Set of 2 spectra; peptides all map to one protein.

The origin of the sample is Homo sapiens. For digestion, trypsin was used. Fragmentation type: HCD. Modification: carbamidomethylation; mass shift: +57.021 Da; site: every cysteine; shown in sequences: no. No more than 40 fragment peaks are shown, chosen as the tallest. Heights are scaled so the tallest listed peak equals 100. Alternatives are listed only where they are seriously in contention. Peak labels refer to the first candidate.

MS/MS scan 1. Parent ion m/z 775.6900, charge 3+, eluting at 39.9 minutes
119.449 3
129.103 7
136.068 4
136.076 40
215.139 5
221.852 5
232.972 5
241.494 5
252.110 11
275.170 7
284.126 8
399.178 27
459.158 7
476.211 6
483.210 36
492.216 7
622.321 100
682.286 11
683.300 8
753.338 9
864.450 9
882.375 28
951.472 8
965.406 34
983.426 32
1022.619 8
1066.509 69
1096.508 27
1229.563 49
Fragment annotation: 275.170: y2 +QK, 622.321: y5 +PSY, 864.450: y7 +LE, 951.472: y8 +S, 1066.509: y9 +N[+0.9840], 1229.563: y10 +Y, 252.110: b2 +NH, 399.178: b3 +F, 753.338: b7, 882.375: b8 +E, 983.426: b9 +T, 492.216: b9^2+, 1096.508: b10 +L, 129.103: y1-H2O, 965.406: b9-H2O, 483.210: b9-H2O^2+, 215.139: internal-TL, 284.126: internal-PGE, 136.076: immonium Y
Peptide: NHFPGEAETLYN[+0.9840]SLEPSYQK
Assignment confidence: strong

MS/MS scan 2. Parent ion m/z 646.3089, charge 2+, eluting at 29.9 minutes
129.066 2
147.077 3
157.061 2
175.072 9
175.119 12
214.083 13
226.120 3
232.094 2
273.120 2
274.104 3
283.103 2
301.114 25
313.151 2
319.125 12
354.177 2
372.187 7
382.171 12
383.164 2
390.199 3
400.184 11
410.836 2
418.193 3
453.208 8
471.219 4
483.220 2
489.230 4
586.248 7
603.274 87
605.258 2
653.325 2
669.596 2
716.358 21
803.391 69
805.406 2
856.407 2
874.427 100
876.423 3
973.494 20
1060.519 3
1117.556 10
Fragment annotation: 175.119: y1 +R, 603.274: y5, 716.358: y6 +L, 803.391: y7 +S, 874.427: y8 +A, 973.494: y9 +V, 1060.519: y10 +S, 1117.556: y11 +G, 175.072: b2 +SS, 232.094: b3 +G, 319.125: b4 +S, 418.193: b5 +V, 489.230: b6 +A, 273.120: y2-NH3, 586.248: y5-NH3, 856.407: y8-H2O, 157.061: b2-H2O, 214.083: b3-H2O, 301.114: b4-H2O, 400.184: b5-H2O, 471.219: b6-H2O, 147.077: a2, 390.199: a5
Peptide: SSGSVASLPQ[+0.9840]SDR
Assignment confidence: very strong

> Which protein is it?
CLIP-associating protein 2 (CLASP2, O75122).

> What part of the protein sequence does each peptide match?
NHFPGEAETLYNSLEPSYQK (283-302), SSGSVASLPQSDR (310-322).

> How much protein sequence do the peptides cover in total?
Sequence coverage: 33/1294 residues, 3%.